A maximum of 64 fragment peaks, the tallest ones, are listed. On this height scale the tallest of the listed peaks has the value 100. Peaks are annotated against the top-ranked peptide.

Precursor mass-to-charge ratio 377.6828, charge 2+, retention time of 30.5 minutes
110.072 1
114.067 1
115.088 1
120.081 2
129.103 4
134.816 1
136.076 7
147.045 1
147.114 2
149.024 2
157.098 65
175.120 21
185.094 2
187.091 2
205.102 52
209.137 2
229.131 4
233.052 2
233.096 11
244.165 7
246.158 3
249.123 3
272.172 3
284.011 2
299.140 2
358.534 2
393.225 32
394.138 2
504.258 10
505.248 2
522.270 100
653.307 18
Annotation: 522.270 y4, 205.102 a2, 393.225 y3, 175.120 y1, 653.307 y5, 233.096 b2, 504.258 y4-H2O, 229.131 y2-NH3, 246.158 y2, 120.081 imm. F, 505.248 y4-NH3
Matches:
  TMEFAR: 99%
Calculated monoisotopic mass: 753.3480 Da
Explained intensity: 69%
Backbone bonds with an ion: 5 of 5
Precursor neutral mass: 753.351 Da

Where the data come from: The sample was obtained from Homo sapiens. Proteins were proteolysed with trypsin. Peptides were fragmented with HCD.